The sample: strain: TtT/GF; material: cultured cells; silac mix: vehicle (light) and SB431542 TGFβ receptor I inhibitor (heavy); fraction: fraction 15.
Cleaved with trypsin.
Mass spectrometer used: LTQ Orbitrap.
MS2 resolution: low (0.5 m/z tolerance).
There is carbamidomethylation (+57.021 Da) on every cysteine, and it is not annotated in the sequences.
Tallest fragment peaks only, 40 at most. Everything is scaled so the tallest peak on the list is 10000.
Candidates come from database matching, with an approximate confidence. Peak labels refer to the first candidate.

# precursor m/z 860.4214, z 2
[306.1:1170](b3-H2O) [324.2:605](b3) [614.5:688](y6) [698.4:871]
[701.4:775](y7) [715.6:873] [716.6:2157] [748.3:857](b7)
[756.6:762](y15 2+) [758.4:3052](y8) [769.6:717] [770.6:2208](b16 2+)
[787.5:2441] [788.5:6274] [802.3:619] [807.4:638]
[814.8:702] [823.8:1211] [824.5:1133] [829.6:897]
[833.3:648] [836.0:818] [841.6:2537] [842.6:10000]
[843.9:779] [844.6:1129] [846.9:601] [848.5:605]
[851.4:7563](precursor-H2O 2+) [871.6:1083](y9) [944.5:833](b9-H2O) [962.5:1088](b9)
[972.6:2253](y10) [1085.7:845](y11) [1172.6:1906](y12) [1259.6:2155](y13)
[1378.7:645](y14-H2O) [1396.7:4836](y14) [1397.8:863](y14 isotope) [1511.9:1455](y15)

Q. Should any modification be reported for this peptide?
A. Yes. On the peptide: a heavy SILAC label on R17.

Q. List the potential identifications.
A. HADHSSLTLGSGSSTTR[Label:13C(6)]
Est. probability: 99%